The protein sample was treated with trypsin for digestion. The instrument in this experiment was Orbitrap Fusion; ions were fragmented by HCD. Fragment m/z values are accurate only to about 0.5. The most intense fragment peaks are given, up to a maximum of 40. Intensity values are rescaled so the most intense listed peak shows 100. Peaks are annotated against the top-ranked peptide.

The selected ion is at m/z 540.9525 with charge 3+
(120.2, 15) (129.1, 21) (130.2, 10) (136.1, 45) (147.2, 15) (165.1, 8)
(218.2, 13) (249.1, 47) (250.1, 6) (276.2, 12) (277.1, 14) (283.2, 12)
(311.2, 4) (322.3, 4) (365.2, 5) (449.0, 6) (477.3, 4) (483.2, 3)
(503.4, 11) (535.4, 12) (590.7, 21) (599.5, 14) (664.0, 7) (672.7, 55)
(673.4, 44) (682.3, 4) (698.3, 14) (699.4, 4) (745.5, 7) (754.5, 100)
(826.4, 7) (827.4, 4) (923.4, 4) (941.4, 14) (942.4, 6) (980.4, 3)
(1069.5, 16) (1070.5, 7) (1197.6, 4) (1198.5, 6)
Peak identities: 147.2: y1+ +K, 218.2: y2+ +A, 365.2: y3+ +F, 698.3: y6+ +GEF, 826.4: y7+ +K, 276.2: y7+++, 941.4: y8+ +D, 1069.5: y9+ +K, 1197.6: y10+ +Q, 599.5: y10++, 672.7: y11++ +F, 449.0: y11+++, 754.5: y12++ +Y, 503.4: y12+++, 277.1: b2+ +IY, 980.4: b8+, 129.1: y1-H2O+, 664.0: y11-H2O++, 745.5: y12-H2O++, 249.1: a2+, 120.2: F immonium, 136.1: Y immonium, 699.4: y6+ iso1, 827.4: y7+ iso1, 942.4: y8+ iso1, 1070.5: y9+ iso1
Proposed peptide: IYFQKDKGEFFAK
Certainty: secure, 99%
Calculated monoisotopic mass: 1619.8348 Da
Bonds covered: 11 of 12
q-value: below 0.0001
Measured neutral mass: 1619.836 Da